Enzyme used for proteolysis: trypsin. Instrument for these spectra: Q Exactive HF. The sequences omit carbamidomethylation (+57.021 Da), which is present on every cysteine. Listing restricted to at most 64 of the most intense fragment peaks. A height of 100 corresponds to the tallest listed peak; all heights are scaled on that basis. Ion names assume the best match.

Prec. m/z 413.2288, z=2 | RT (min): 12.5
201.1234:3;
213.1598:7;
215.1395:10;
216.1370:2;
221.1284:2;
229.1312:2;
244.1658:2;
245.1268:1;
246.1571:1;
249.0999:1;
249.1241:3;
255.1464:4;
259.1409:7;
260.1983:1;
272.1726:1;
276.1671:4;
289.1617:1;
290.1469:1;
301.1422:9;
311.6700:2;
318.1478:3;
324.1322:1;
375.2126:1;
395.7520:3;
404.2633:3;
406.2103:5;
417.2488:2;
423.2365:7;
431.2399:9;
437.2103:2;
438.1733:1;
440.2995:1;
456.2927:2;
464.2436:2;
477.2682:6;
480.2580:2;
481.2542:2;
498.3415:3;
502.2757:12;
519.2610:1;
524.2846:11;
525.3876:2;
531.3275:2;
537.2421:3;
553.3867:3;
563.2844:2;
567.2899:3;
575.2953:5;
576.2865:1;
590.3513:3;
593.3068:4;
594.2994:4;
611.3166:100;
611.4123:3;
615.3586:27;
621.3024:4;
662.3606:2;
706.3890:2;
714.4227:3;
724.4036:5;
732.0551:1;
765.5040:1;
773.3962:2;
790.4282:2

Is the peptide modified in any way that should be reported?
Nope.

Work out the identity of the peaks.
  201.1234 int. LS
  215.1395 b2
  221.1284 int. TF-CO
  249.1241 int. TF
  259.1409 y2-NH3
  276.1671 y2
  406.2103 y3-NH3
  423.2365 y3
  524.2846 y4
  593.3068 y5-H2O
  611.3166 y5
  706.3890 y6-H2O
  724.4036 y6

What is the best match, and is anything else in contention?
#1 TLSTFTR 0.99
Another precursor seems to contribute: GEHNVLLSGSVK, 3+, precursor 413.90. Ions: b3 324.1322, b4 438.1733, y5 477.2682, b5 537.2421, y6 590.3513